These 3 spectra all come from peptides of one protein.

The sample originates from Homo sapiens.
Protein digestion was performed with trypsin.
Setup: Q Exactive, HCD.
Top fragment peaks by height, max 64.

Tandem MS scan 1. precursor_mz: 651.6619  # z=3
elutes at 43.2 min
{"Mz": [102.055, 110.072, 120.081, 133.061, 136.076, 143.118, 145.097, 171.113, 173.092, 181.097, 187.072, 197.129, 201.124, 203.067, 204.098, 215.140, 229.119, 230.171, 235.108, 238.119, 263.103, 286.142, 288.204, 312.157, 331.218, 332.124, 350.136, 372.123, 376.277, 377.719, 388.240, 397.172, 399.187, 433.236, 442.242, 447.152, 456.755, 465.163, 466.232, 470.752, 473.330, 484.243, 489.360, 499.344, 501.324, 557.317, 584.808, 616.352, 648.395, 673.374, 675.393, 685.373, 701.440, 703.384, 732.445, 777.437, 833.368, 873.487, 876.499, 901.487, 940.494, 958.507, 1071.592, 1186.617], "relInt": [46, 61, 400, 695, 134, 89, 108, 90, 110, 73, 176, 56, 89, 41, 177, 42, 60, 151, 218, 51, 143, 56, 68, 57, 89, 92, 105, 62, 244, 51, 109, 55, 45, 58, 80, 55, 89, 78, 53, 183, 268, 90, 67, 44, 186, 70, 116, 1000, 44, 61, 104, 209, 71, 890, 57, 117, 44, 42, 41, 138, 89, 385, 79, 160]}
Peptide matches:
1) (tmt)-TGLDSPTGIDFSDITAN 0.99
Annotated peaks: 120.081 immonium F, 133.061 y1, 143.118 int. GL-CO, 145.097 int. TA-CO, 171.113 int. GL, 173.092 int. TA, 187.072 y2-NH3, 197.129 int. IT-H2O, 201.124 int. LD-CO, 203.067 int. DS, 204.098 y2, 215.140 int. IT, 229.119 int. LD, 230.171 tag ion, 235.108 int. FS, 263.103 int. DF, 286.142 int. GLD, 331.218 b1, 332.124 int. DFS-H2O, 350.136 int. DFS, 388.240 b2, 465.163 int. DFSD, 473.330 a3, 484.243 int. PTGID, 501.324 b3, 616.352 b4, 675.393 a5, 685.373 b5-H2O, 703.384 b5, 873.487 a7, 901.487 b7, 940.494 b8-H2O, 958.507 b8, 1071.592 b9, 1186.617 b10

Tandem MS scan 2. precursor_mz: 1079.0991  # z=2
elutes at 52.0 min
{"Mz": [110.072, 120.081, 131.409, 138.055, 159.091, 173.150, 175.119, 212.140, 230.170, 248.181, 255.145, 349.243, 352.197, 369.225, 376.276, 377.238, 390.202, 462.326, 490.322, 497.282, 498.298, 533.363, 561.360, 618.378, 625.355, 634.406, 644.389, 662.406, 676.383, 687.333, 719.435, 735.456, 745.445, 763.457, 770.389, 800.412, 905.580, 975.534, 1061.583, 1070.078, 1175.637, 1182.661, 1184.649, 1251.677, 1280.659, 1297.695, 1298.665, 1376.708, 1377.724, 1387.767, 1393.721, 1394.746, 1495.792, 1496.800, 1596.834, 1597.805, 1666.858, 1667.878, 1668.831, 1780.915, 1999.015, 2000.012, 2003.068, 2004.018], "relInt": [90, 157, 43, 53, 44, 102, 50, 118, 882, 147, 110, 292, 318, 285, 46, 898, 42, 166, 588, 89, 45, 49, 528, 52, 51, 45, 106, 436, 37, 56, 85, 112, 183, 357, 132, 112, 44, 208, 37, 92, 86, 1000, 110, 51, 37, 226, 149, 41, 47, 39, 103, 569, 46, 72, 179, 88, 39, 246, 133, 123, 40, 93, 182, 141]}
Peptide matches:
1) (tmt)-FLATTPN(deam)SLLVSWQPPR 0.99
Annotated peaks: 120.081 immonium F, 159.091 immonium W, 175.119 y1, 230.170 tag ion, 255.145 y2-NH3, 349.243 a1, 352.197 y3-NH3, 369.225 y3, 377.238 b1, 462.326 a2, 490.322 b2, 497.282 y4, 533.363 a3, 561.360 b3, 625.355 int. PN(deam)SLLV, 662.406 b4, 735.456 a5, 745.445 b5-H2O, 763.457 b5, 770.389 y6, 975.534 b7, 1182.661 y10, 1280.659 y11-NH3, 1297.695 y11, 1377.724 y12-NH3, 1394.746 y12, 1495.792 y13, 1496.800 y13 isotope, 1596.834 y14, 1667.878 y15

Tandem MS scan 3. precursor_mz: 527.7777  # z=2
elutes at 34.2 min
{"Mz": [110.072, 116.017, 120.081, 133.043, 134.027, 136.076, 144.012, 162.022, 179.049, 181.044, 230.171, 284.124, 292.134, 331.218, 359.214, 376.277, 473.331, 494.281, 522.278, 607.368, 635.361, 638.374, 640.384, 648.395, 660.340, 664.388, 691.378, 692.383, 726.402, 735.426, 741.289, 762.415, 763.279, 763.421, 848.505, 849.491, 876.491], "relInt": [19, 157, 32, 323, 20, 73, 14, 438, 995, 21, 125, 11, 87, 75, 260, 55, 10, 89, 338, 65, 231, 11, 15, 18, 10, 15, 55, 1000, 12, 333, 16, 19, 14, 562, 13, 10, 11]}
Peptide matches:
1) (tmt)-EYLGAIC(cam) 0.99
Annotated peaks: 133.043 immonium C(cam), 136.076 immonium Y, 179.049 y1, 230.171 tag ion, 292.134 y2, 331.218 a1, 359.214 b1, 494.281 a2, 522.278 b2, 607.368 a3, 635.361 b3, 664.388 a4, 692.383 b4, 735.426 a5, 763.421 b5

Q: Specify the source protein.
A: Fibronectin (FN1, P02751).